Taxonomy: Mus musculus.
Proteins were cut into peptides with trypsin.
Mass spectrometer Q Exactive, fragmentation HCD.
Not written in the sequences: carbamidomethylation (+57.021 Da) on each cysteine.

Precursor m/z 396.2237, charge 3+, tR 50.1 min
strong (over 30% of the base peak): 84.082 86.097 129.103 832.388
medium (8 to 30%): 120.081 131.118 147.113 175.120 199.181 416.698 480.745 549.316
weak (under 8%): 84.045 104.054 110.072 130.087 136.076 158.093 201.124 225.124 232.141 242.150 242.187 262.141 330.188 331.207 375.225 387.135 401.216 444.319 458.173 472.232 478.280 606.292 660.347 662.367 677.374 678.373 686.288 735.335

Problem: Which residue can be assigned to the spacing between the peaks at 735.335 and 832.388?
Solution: Difference 97.053, in line with proline (P) (residue mass 97.053).

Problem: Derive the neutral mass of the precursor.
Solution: M = (m/z − 1.00728) × 3 = 1185.649 Da.

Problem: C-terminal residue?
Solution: Lysine (K).

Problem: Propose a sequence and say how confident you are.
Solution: LLKPECALDK - 99%

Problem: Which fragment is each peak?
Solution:
86.10 immonium L/I
129.10 y1-18
84.08 immonium K-17
832.39 y7
480.75 y8^2+
199.18 a2
147.11 y1
416.70 y7^2+
130.09 y1-17
84.05 immonium E-18
262.14 y2
242.19 int. LK
606.29 y5
458.17 int. PECA
387.14 int. PEC
472.23 y8-17^2+
735.34 y6
375.23 y3

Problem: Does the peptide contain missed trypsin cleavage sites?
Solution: None.

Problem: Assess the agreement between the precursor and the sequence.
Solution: Against the calculated m/z of 396.2215, the error is +5.5 ppm.

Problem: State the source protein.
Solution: Stalled ribosome sensor GCN1 (Gcn1, E9PVA8), residues 927 to 936.